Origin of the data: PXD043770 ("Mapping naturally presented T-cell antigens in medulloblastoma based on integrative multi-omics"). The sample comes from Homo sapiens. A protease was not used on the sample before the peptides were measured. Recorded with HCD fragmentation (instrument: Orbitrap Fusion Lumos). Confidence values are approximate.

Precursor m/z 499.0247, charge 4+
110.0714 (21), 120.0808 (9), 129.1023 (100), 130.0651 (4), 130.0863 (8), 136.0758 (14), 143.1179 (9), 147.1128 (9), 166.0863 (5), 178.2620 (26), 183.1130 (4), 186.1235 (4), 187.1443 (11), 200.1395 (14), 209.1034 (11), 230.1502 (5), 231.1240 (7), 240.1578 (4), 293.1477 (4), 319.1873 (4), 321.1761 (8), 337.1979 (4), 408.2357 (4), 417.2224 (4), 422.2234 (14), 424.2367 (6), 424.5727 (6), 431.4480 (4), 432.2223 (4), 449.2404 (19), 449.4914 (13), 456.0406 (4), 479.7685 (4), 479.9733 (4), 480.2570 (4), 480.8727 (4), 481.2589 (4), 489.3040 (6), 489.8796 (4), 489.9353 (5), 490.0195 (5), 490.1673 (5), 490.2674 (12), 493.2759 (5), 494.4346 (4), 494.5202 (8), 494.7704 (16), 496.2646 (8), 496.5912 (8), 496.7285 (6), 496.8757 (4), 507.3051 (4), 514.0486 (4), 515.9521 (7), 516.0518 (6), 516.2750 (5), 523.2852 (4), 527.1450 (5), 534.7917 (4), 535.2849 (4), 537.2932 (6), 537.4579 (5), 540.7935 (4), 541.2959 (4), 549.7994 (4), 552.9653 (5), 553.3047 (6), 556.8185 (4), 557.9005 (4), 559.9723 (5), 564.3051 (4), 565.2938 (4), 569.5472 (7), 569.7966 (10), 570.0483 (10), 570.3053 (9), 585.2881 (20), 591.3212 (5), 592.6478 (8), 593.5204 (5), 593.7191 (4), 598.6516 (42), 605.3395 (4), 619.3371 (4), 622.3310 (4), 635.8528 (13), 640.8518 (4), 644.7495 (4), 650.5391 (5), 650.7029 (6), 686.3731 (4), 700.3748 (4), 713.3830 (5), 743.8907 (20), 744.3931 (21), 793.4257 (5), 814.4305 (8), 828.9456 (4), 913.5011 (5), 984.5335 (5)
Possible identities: {"AKHAVSEGTKAVTKYTSSK": "high, 99%"}
Precursor error: +2.9 ppm
Order taken from the database: A1-K2, G8-T9
Ion assignments:
mz,ion
110.07,H immonium
129.10,y1-H2O
130.09,y1-NH3
136.08,Y immonium
147.11,y1
183.11,b2-NH3
200.14,b2
293.15,y5++
319.19,b3-H2O
321.18,y3
337.20,b3
408.24,b4
422.22,y4
424.24,y12+++
424.57,y12+++ 13C
432.22,b9-H2O++
449.24,y17++++
449.49,y17++++ 13C
494.52,prec-H2O++++
494.77,prec-NH3++++
496.26,y14+++
507.31,b5
540.79,b11++
541.30,b11++ 13C
552.97,y16+++
553.30,y16+++ 13C
556.82,y10++
585.29,y5
598.65,y17+++
635.85,y12++
640.85,b13++
700.37,y13++
713.38,y6
743.89,y14++
744.39,y14++ 13C
793.43,y15++
814.43,y7
828.95,y16++
913.50,y8
984.53,y9